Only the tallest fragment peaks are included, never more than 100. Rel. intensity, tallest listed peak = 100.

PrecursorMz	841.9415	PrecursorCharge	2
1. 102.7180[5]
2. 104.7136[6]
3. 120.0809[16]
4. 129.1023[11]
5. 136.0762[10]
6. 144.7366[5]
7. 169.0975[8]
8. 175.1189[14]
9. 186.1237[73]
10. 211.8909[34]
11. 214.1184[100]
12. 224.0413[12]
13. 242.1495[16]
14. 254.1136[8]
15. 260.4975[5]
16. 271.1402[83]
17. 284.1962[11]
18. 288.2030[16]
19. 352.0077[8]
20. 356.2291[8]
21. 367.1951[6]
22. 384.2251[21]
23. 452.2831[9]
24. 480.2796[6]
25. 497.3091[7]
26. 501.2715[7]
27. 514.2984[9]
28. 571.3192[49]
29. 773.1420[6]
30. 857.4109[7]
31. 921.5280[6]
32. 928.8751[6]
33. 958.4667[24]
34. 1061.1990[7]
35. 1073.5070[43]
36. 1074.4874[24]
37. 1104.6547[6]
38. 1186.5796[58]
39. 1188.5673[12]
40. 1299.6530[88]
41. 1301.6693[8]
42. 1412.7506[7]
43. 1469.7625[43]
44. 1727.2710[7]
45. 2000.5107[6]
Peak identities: -
Top candidate: none found
Neutral mass: 1681.868 Da

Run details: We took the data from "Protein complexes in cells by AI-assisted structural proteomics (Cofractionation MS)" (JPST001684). Sample: Bacillus subtilis subsp. subtilis str. 168. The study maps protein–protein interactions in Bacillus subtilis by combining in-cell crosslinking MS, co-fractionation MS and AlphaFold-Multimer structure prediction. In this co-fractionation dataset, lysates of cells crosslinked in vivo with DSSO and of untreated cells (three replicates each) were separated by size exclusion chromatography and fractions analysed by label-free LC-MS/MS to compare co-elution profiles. Conditions of this sample: strain: 168. Protein digestion was performed with trypsin. MS instrument: Q Exactive.